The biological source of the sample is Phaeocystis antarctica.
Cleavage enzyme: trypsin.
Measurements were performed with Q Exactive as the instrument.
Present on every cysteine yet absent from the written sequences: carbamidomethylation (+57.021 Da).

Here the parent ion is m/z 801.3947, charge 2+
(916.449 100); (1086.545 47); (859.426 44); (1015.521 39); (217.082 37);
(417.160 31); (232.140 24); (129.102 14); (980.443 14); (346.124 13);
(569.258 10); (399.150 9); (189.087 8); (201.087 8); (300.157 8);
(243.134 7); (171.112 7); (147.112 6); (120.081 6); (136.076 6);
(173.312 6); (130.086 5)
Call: SEEAVAVGPALSSGDGR
Conf.: 99%
Next best: none
Monoisotopic mass: 1600.7693 Da
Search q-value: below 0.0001
Order taken from the database: S1-E2, P9-D15, G16-R17
Labelled peaks:
(916.449 100) (y10); (1086.545 47) (y12); (859.426 44) (y9); (1015.521 39) (y11); (217.082 37) (b2);
(417.160 31) (b4); (232.140 24) (y2); (129.102 14) (?); (980.443 14) (?); (346.124 13) (b3);
(569.258 10) (b6-H2O); (399.150 9) (b4-H2O); (189.087 8) (a2); (201.087 8) (internal EA); (300.157 8) (internal EAV);
(243.134 7) (?); (171.112 7) (internal AV); (147.112 6) (?); (120.081 6) (?); (136.076 6) (?);
(173.312 6) (?); (130.086 5) (?)